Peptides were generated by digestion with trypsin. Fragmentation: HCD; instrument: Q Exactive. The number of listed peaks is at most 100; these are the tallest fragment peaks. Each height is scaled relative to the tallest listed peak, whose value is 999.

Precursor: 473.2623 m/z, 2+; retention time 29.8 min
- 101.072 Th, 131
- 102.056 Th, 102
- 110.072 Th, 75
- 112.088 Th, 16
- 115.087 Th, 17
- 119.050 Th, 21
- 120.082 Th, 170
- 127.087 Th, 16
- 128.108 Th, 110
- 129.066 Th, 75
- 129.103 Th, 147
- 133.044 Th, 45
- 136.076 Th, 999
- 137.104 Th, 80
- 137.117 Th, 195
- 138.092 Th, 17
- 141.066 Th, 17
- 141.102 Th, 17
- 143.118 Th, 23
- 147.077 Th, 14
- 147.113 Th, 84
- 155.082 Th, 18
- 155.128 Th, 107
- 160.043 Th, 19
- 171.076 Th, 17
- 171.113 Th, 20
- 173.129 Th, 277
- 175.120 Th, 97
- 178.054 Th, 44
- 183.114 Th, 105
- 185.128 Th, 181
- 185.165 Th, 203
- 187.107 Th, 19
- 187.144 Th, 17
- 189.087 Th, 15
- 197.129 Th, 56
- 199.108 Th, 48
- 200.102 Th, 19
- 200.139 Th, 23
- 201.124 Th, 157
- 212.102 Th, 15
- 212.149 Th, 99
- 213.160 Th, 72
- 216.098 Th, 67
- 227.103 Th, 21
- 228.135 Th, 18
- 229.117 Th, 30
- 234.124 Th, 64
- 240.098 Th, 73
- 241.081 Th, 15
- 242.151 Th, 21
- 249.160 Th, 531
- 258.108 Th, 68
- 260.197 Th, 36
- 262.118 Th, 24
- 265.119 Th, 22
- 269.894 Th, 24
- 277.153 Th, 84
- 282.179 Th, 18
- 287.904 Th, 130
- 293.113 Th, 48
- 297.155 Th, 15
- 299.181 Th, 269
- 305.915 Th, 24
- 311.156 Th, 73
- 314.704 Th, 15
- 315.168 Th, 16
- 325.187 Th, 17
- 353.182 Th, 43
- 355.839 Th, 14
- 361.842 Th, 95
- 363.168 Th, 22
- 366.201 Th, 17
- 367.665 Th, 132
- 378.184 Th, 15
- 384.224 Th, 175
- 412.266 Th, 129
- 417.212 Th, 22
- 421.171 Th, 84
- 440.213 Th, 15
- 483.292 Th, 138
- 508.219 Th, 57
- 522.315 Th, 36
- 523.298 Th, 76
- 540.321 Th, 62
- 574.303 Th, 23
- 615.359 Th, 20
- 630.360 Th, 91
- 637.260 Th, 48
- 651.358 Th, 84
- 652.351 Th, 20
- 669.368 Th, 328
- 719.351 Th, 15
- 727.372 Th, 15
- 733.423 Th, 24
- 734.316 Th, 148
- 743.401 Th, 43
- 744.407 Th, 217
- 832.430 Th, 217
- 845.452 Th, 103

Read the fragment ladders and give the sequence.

The precursor at m/z 473.2623 with charge 2+ has a neutral mass of 944.510 Da.

y ions in order from the C-terminus, measured from water plus a proton (19.018):
y1 155.128: +136.110 = K(+8.01)
y2 212.149: +57.021 = G
y3 299.181: +87.032 = S
y4 412.266: +113.085 = L/I
y5 540.321: +128.055 = Q
y6 669.368: +129.047 = E
y7 832.430: +163.062 = Y
Going from the last y ion to the whole peptide (MH+): 113.09 = L/I

Peptide: LYEQLSGK[Label:13C(6)15N(2)] | calculated mass: 944.506 Da. The mass differences alone cannot distinguish L from I.

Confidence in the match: 0.99
Annotation: immonium Q 101.072, immonium E 102.056, immonium Y 136.076, y1-H2O 137.117, y1 155.128, y2 212.149, a2 249.160, b2 277.153, y3 299.181, y4 412.266, internal YEQ 421.171, y5-H2O 522.315, y5-NH3 523.298, y5 540.321, y6-H2O 651.358, y6 669.368, y7 832.430